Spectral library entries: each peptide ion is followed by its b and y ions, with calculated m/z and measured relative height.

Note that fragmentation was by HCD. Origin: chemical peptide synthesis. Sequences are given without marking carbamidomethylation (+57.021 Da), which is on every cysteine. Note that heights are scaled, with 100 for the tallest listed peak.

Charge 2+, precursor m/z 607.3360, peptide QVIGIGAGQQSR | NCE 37
175.119,9.8 y(1)
228.134,26.7 b(2)
262.151,3.7 y(2)
341.218,4.7 b(3)
352.178,0.7 y(7) 2+
390.210,3.5 y(3)
398.240,3.9 b(4)
408.720,1.2 y(8) 2+
518.268,2.9 y(4)
575.290,16.3 y(5)
646.327,12.2 y(6)
703.348,100.0 y(7)
816.432,15.4 y(8)
873.454,77.1 y(9)
986.538,73.5 y(10)
1085.606,3.1 y(11)

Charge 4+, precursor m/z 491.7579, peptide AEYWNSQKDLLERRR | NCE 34
175.119,100.0 y(1)
201.087,14.7 b(2)
244.164,5.0 y(3) 2+
405.242,3.8 y(9) 3+
421.770,21.3 y(6) 2+
434.253,6.2 y(10) 3+
472.267,4.9 y(11) 3+
479.283,22.3 y(7) 2+
534.294,11.4 y(12) 3+
543.331,4.8 y(8) 2+
588.648,19.8 y(13) 3+
607.360,8.4 y(9) 2+
650.876,22.4 y(10) 2+
707.897,42.0 y(11) 2+
800.937,9.5 y(12) 2+

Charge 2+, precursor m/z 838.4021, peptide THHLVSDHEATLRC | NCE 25
179.048,3.4 y(1)
239.114,20.2 b(2)
376.173,21.8 b(3)
489.257,16.3 b(4)
588.325,12.0 b(5)
719.349,100.0 y(12) 2+
749.381,19.4 b(13) 2+
787.878,6.7 y(13) 2+
790.384,11.2 b(7)
886.420,21.0 y(7)
1088.479,26.1 y(9)
1187.547,23.1 y(10)
1300.631,15.3 y(11)
1437.690,10.0 y(12)

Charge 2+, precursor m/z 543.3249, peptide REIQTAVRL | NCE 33
132.102,9.7 y(1)
264.150,5.4 b(4) 2+
286.151,20.2 b(2)
288.203,7.0 y(2)
314.674,12.6 b(5) 2+
350.193,6.5 b(6) 2+
399.235,11.4 b(3)
458.309,8.7 y(4)
465.274,10.8 y(8) 2+
477.778,99.3 b(8) 2+
527.294,28.7 b(4)
559.356,22.3 y(5)
628.341,43.1 b(5)
687.415,47.6 y(6)
699.378,100.0 b(6)
798.447,81.5 b(7)
800.499,60.3 y(7)
929.541,62.6 y(8)

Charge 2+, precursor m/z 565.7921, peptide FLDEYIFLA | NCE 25
203.139,67.2 y(2)
261.160,49.3 b(2)
350.207,14.7 y(3)
505.229,13.3 b(4)
668.293,48.3 b(5)
781.377,100.0 b(6)
928.445,99.2 b(7)

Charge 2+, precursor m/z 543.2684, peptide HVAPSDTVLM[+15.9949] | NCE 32
166.053,100.0 y(1)
237.135,16.1 b(2)
279.137,70.1 y(2)
308.172,17.5 b(3)
354.669,2.5 b(7) 2+
378.206,1.5 y(3)
479.253,1.0 y(4)
492.257,2.6 b(5)
607.283,13.2 b(6)
708.331,34.3 b(7)
807.400,38.0 b(8)
920.484,13.2 b(9)

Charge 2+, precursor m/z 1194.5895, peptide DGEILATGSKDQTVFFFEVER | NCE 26
302.098,59.6 b(3)
403.230,39.0 y(3)
415.182,73.7 b(4)
528.266,40.3 b(5)
532.273,35.4 y(4)
599.304,42.4 b(6)
679.341,50.6 y(5)
700.351,35.2 b(7)
826.409,44.5 y(6)
895.441,54.1 y(15) 2+
930.960,58.3 y(16) 2+
973.478,84.0 y(7)
987.502,94.4 y(17) 2+
1044.044,33.7 y(18) 2+
1087.527,43.0 b(11)
1137.076,100.0 y(20) 2+
1301.652,37.1 y(10)